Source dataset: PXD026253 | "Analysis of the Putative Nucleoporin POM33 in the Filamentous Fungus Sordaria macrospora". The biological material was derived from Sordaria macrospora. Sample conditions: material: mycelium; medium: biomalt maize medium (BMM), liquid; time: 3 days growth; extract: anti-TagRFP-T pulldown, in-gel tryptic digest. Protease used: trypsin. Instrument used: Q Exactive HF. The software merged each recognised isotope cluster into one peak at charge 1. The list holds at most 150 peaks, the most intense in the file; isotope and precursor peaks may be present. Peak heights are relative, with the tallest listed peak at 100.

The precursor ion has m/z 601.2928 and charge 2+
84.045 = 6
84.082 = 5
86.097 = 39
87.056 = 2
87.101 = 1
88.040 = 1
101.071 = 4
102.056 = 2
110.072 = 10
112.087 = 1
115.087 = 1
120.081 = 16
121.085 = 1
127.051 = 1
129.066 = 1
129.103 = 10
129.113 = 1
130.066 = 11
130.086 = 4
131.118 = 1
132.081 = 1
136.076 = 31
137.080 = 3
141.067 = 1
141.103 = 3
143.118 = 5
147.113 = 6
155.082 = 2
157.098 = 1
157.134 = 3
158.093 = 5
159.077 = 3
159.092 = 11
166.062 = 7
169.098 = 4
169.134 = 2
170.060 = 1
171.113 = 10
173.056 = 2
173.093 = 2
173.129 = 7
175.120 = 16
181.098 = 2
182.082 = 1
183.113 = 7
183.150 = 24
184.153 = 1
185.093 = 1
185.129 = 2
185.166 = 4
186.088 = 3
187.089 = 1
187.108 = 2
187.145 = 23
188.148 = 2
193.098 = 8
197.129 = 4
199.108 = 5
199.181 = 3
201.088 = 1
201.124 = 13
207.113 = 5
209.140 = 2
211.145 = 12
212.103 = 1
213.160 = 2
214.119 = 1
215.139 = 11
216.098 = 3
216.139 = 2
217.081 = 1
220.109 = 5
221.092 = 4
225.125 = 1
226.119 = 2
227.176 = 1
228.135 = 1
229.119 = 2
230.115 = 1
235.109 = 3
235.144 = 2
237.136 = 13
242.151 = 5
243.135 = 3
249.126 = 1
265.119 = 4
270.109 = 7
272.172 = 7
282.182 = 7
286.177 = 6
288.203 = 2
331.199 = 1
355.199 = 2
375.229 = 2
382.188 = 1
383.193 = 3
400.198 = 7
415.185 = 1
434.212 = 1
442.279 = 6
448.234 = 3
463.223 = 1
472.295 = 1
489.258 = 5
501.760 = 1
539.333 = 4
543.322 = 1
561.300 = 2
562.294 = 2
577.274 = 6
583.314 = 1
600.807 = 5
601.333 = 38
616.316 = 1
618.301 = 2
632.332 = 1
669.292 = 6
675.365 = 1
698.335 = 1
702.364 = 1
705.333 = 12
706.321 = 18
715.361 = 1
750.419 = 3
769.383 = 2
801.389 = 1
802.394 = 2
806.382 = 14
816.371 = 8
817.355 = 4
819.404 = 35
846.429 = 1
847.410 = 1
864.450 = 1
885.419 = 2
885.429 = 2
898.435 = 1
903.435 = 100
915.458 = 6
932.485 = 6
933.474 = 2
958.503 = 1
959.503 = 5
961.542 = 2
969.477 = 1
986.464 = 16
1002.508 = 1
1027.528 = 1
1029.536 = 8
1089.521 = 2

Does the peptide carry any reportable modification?
Negative.

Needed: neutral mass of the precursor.
Mass (neutral) 1200.571 Da, computed as (m/z − 1.00728) × 2.

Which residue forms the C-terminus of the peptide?
R = arginine.

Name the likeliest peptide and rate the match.
GDPIIEESWR, 90%

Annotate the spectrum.
84.045 is Imm-E-H2O; 86.097 is Imm-L/I; 87.101 is Imm-L/I 13C; 88.040 is Imm-D; 102.056 is Imm-E; 112.087 is Imm-R-NH3; 129.113 is Imm-R; 158.093 is y1-NH3; 159.092 is Imm-W; 173.056 is b2; 175.120 is y1; 270.109 is b3; 355.199 is a4; 383.193 is b4; 448.234 is y3; 577.274 is y4; 706.321 is y5; 801.389 is y6-H2O; 819.404 is y6; 915.458 is y7-NH3; 932.485 is y7; 1029.536 is y8

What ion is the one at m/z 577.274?
At m/z 577.274: y4, corresponding to the last 4 residues (ESWR), charge 1+.

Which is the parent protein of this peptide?
Zn(2)-C6 fungal-type domain-containing protein (SMACR_06700, A0A8S8ZPU2), residues 332 to 341.